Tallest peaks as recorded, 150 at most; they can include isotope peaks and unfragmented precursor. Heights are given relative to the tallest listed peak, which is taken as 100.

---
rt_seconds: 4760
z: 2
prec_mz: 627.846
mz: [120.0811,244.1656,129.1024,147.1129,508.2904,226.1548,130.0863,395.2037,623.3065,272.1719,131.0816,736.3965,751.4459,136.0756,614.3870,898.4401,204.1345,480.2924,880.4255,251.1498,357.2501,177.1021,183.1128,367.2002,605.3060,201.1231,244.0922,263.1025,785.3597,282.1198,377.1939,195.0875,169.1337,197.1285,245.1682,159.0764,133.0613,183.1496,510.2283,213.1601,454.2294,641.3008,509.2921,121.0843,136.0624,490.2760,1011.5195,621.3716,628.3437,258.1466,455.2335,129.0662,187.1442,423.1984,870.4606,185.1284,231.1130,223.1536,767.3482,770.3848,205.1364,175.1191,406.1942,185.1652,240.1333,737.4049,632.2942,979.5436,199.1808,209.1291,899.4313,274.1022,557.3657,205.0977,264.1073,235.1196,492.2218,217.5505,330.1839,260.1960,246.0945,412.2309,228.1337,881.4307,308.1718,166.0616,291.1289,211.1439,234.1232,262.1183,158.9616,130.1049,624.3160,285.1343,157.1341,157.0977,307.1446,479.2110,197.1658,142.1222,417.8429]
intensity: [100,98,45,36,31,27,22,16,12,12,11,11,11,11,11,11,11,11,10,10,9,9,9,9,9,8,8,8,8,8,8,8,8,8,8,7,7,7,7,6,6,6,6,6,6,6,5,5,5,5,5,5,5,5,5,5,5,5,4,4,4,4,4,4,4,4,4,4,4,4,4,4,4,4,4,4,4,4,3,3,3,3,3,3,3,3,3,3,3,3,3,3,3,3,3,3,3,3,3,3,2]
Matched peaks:
* 147.1129 = y(1) +K
* 244.1656 = y(2) +P
* 357.2501 = y(3) +L
* 557.3657 = y(5) +SL
* 614.3870 = y(6) +G
* 751.4459 = y(7) +H
* 490.2760 = y(9)++ +N[Deamidated]L
* 129.0662 = b(2) +GA
* 641.3008 = b(6)
* 785.3597 = b(8) +GS
* 898.4401 = b(9) +L
* 1011.5195 = b(10) +L
* 129.1024 = y(1)-H2O
* 130.0863 = y(1)-NH3
* 226.1548 = y(2)-H2O
* 767.3482 = b(8)-H2O
* 880.4255 = b(9)-H2O
* 183.1128 = SL-H2O internal
* 183.1496 = LP-CO internal
* 195.0875 = HG internal
* 201.1231 = SL internal
* 211.1439 = LP internal
* 223.1536 = LH-CO internal
* 240.1333 = GSL-H2O internal
* 251.1498 = LH internal
* 258.1466 = GSL internal
* 263.1025 = FN[Deamidated] internal
* 264.1073 = HGS-H2O internal
* 282.1198 = HGS internal
* 308.1718 = LHG internal
* 395.2037 = LHGS internal
* 423.1984 = N[Deamidated]LHG internal
* 120.0811 = F immonium
* 121.0843 = F immonium isotope
* 130.1049 = y(1)-H2O isotope
* 245.1682 = y(2) isotope
* 881.4307 = b(9)-H2O isotope
Rank 1: GAFN[Deamidated]LHGSLLPK
ID confidence: 0.98
Intensity explained: 60%; Bonds covered: 9 of 11; From protein: Bifunctional polymyxin resistance protein ArnA (arnA, B4ETL7); Precursor neutral mass: 1253.677 Da

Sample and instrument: Species in the dataset: Candida albicans and Proteus mirabilis HI4320. Experimental condition: strain: HI4320; medium: KBM cell culture medium; treatment: none (unconditioned medium); time: 5 h. Proteins were cut into peptides with trypsin. The data come from Q Exactive HF.